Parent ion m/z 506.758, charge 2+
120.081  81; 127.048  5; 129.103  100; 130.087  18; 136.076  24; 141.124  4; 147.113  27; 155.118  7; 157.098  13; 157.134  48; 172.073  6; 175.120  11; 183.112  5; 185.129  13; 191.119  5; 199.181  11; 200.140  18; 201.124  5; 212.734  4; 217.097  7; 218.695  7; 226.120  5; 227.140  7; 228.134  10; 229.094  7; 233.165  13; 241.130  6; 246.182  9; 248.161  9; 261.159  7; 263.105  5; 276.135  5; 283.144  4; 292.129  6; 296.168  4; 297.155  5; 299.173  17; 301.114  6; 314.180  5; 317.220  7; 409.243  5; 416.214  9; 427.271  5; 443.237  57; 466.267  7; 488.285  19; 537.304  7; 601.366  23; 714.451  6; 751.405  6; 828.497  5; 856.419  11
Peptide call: GVGDFAGYVK
Confidence in the match: firm, 99%
Calculated mass: 1011.5025 Da; Share of listed intensity explained: 44%; Bonds covered: 6 of 9; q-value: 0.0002; Taxon: Proteus mirabilis; Observed mass: 1011.501 Da; Residues the ladder does not order: G1-V2, G3-F5
Annotated peaks: 120.081 is imm F, 129.103 is a2+, 130.087 is y1-NH3+, 136.076 is imm Y, 147.113 is y1+, 157.098 is b2+, 246.182 is y2+, 263.105 is internal DF, 276.135 is internal FAG, 292.129 is internal AGY, 409.243 is y3+, 466.267 is y4+, 537.304 is y5+, 856.419 is y8+

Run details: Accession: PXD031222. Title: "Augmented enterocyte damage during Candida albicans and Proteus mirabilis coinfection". The study's record names Candida albicans and Proteus mirabilis HI4320. Recorded for this sample: strain: HI4320; medium: KBM cell culture medium; treatment: none (unconditioned medium); time: 5 h. Protease used: trypsin. Instrument | Q Exactive HF.